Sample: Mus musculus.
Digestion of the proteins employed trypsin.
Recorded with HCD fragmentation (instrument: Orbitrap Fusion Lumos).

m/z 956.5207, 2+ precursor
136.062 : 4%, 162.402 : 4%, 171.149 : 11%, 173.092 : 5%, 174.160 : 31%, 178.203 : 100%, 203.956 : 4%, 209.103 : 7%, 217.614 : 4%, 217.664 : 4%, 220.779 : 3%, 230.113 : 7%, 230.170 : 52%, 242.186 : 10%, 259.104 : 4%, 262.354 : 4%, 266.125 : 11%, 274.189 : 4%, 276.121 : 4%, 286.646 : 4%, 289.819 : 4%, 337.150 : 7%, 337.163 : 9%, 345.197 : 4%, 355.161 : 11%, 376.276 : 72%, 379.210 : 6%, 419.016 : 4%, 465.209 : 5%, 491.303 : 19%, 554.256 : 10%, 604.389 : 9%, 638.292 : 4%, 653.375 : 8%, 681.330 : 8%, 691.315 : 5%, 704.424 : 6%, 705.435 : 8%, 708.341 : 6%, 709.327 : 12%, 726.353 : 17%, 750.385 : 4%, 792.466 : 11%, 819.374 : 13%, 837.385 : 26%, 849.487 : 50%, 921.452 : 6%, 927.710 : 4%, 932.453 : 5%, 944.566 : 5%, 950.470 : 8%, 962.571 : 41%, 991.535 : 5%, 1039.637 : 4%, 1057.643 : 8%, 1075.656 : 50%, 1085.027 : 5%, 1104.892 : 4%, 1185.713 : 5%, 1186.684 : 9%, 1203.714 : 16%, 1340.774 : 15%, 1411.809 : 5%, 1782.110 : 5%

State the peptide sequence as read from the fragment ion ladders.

Neutral precursor mass: 1911.027 Da, from m/z 956.5207 at charge 2+.

y ions: C-terminus first, starting mass water plus a proton (19.018):
y1 376.276: +357.258 = K(+229.16)
y2 491.303: +115.027 = D
y3 604.389: +113.086 = L/I
y4 705.435: +101.046 = T
y5 792.466: +87.031 = S
y6 849.487: +57.021 = G
y7 962.571: +113.084 = L/I
y8 1075.656: +113.085 = L/I
y9 1203.714: +128.058 = Q
y10 1340.774: +137.060 = H
y11 1411.809: +71.035 = A
Interval from the last y ion to the full peptide (MH+): 500.23 = residues not identified by this step

b ladder (N-terminus first), start = proton (1.007):
b(n) 709.327: +708.320 = residues not identified by this step
b(n) 837.385: +128.058 = Q
b(n) 950.470: +113.085 = L/I

Reading, N- to C-terminus: [500.23 Da]AHQLLGSTLDK[+229.1629] (unresolved stretches are given as masses). L = Leu or Ile.

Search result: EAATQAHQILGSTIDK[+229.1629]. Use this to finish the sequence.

Gap 500.23 -> EAATQ (500.223)
The peptide's calculated mass is 1911.026 Da.

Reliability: 0.99
Assignments:
173.092: a2
209.103: int. AH
230.113: int. TQ
230.170: cleaved tag
266.125: int. HQ
337.163: int. QAH
355.161: b4-H2O
376.276: y1
379.210: int. HQI
491.303: y2
554.256: b6-H2O
604.389: y3
681.330: a7
691.315: b7-H2O
705.435: y4
709.327: b7
792.466: y5
819.374: b8-H2O
837.385: b8
849.487: y6
932.453: b9-H2O
944.566: y7-H2O
950.470: b9
962.571: y7
1057.643: y8-H2O
1075.656: y8
1185.713: y9-H2O
1186.684: y9-NH3
1203.714: y9
1340.774: y10
1411.809: y11